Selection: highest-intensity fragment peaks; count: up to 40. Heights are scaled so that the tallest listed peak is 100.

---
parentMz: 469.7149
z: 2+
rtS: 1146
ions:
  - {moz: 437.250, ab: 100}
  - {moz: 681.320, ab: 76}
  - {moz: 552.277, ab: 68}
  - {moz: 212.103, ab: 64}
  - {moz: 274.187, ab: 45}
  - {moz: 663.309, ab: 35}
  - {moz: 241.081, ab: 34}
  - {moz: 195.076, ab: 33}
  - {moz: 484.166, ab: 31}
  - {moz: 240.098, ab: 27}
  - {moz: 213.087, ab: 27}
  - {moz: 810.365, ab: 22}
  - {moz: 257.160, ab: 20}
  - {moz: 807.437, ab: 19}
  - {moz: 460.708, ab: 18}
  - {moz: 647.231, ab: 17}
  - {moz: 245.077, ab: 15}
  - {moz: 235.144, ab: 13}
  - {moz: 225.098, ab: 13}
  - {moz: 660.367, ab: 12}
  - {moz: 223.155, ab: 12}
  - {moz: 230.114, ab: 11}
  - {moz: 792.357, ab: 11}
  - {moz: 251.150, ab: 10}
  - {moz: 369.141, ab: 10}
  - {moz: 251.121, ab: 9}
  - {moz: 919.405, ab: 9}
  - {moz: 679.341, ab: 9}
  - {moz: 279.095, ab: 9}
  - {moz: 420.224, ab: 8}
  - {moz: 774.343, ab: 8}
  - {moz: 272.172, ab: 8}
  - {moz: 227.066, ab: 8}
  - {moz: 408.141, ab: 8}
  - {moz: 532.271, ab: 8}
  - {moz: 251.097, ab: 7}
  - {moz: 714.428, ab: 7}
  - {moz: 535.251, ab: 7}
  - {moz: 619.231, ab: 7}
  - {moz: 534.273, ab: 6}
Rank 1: QEEDYVR (0.99)
Modified residues: none
Theoretical neutral mass: 937.4141 Da
Precursor mass error: +1.2 ppm
Explained intensity: 67%
Bonds covered: 5 of 6
Source protein: T-complex protein 1 subunit gamma (LMXM_23_1220, E9AWE0)
Protein's organism: Leishmania mexicana
Observed mass: 937.415 Da
Residues whose order the peaks leave open: V6-R7
Fragment annotation: internal ED-H2O (227.066), a2 (230.114), b2-H2O (240.098), b2-NH3 (241.081), internal ED (245.077), y2-NH3 (257.160), y2 (274.187), internal DY (279.095), b3-H2O (369.141), internal EDY (408.141), y3-NH3 (420.224), y3 (437.250), parent-H2O++ (460.708), b4-H2O (484.166), y4-NH3 (535.251), y4 (552.277), b5-H2O (647.231), y5-H2O (663.309), y5 (681.320), y6-H2O (792.357), y6 (810.365)

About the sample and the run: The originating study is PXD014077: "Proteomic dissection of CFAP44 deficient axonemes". Sample origin: Leishmania mexicana MHOM/GT/2001/U1103. Sample conditions: strain: MHOM/GT/2001/U1103 Cas9 T7; material: flagellar skeletons (axonemes) of promastigotes; genotype: parental (Cas9 T7); extract: detergent- and salt-insoluble flagellar skeleton fraction. Enzymatic digestion was performed using trypsin. MS instrument: Q Exactive | fragmentation: HCD.